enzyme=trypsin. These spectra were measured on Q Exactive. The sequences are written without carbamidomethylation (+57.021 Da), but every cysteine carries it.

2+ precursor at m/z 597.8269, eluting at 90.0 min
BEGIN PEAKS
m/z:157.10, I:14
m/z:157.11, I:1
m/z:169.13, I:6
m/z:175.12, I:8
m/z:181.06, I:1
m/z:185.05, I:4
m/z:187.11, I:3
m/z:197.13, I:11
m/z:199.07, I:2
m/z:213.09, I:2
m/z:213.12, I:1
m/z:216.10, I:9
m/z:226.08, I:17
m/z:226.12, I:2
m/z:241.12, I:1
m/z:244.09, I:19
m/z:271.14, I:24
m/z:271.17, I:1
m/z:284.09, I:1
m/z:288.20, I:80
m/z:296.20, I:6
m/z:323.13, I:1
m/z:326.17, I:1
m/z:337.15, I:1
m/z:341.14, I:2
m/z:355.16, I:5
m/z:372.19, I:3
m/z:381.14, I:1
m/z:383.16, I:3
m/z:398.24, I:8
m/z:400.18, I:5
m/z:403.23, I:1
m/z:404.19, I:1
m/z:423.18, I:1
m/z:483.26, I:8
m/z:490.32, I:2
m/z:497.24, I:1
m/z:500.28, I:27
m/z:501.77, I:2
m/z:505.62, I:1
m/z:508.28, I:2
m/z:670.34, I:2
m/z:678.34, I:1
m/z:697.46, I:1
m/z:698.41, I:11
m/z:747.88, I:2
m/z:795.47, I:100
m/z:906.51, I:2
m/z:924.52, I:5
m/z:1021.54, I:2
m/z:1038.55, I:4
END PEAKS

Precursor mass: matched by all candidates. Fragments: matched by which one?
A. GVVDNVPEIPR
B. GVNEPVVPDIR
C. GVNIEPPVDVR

The answer is B. The number of matched b and y ions is 3 for A, 13 for B and 5 for C.

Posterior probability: 99%
Matched peaks:
157.10  b2
157.11  y1-H2O
169.13  int PV-CO
175.12  y1
197.13  int PV
213.09  int PD
216.10  int NE-CO
226.08  int NE-H2O
244.09  int NE
271.14  b3
288.20  y2
296.20  int PVV
323.13  int NEP-H2O
326.17  int EPV
341.14  int NEP
372.19  a4
383.16  b4-NH3
398.24  y7 2+
400.18  b4
403.23  y3
483.26  y4-NH3
497.24  b5
500.28  y4
508.28  int PVVPD
698.41  y6
795.47  y7
924.52  y8
1021.54  y9-NH3
1038.55  y9